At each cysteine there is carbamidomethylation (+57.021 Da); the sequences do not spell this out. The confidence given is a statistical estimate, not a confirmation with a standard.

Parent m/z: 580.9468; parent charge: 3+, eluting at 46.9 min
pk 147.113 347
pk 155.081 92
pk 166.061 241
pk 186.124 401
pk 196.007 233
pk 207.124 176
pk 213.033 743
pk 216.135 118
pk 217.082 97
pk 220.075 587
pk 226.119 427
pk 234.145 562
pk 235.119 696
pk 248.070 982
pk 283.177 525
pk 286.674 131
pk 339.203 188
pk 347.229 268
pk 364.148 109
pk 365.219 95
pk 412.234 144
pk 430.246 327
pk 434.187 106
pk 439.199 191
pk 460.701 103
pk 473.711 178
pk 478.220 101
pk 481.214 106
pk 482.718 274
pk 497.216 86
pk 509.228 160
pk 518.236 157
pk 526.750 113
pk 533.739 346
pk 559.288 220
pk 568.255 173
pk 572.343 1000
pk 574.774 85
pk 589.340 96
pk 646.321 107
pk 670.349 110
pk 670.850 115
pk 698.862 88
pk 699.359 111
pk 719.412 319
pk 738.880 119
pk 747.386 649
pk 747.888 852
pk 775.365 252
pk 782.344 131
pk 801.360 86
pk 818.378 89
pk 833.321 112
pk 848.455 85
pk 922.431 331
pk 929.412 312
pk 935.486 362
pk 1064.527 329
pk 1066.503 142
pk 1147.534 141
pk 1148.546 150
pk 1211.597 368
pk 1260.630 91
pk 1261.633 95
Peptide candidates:
#1 SCPGKFESEFPQISK - 0.99
Formula: C77H117N19O25S
Calculated monoisotopic mass: 1739.8189 Da
Precursor error: -0.2 ppm
Intensity explained: 54%
Protein's organism: Mus musculus
Neutral mass: 1739.819 Da
Residues whose order the peaks leave open: S1-C2, P11-Q12
Peaks accounted for:
pk 147.113 347 y(1)+
pk 155.081 92 none
pk 166.061 241 none
pk 186.124 401 none
pk 196.007 233 none
pk 207.124 176 none
pk 213.033 743 none
pk 216.135 118 y(2)-H2O+
pk 217.082 97 none
pk 220.075 587 a(2)+
pk 226.119 427 none
pk 234.145 562 y(2)+
pk 235.119 696 none
pk 248.070 982 b(2)+
pk 283.177 525 int(PGK)
pk 286.674 131 y(5)++
pk 339.203 188 int(PQI)
pk 347.229 268 y(3)+
pk 364.148 109 int(FES)
pk 365.219 95 none
pk 412.234 144 none
pk 430.246 327 int(PGKF)
pk 434.187 106 none
pk 439.199 191 none
pk 460.701 103 none
pk 473.711 178 none
pk 478.220 101 none
pk 481.214 106 none
pk 482.718 274 none
pk 497.216 86 none
pk 509.228 160 none
pk 518.236 157 none
pk 526.750 113 none
pk 533.739 346 none
pk 559.288 220 int(PGKFE)
pk 568.255 173 none
pk 572.343 1000 y(5)+
pk 574.774 85 none
pk 589.340 96 none
pk 646.321 107 int(PGKFES)
pk 670.349 110 y(11)++
pk 670.850 115 y(11)++ iso1
pk 698.862 88 y(12)++
pk 699.359 111 y(12)++ iso1
pk 719.412 319 y(6)+
pk 738.880 119 y(13)-NH3++
pk 747.386 649 y(13)++
pk 747.888 852 y(13)++ iso1
pk 775.365 252 none
pk 782.344 131 none
pk 801.360 86 none
pk 818.378 89 none
pk 833.321 112 none
pk 848.455 85 y(7)+
pk 922.431 331 none
pk 929.412 312 none
pk 935.486 362 y(8)+
pk 1064.527 329 y(9)+
pk 1066.503 142 none
pk 1147.534 141 none
pk 1148.546 150 none
pk 1211.597 368 y(10)+
pk 1260.630 91 none
pk 1261.633 95 none

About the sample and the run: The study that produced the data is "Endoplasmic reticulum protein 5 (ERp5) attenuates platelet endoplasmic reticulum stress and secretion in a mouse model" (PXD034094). Organism(s): Mus musculus. Conditions of this sample: genotype: wild type; material: platelet releasate; treatment: thrombin 0.5 U/ml; time: 5 min; sex: male. The protein sample was treated with trypsin for digestion. Precursors were fragmented using HCD; instrument: Q Exactive HF.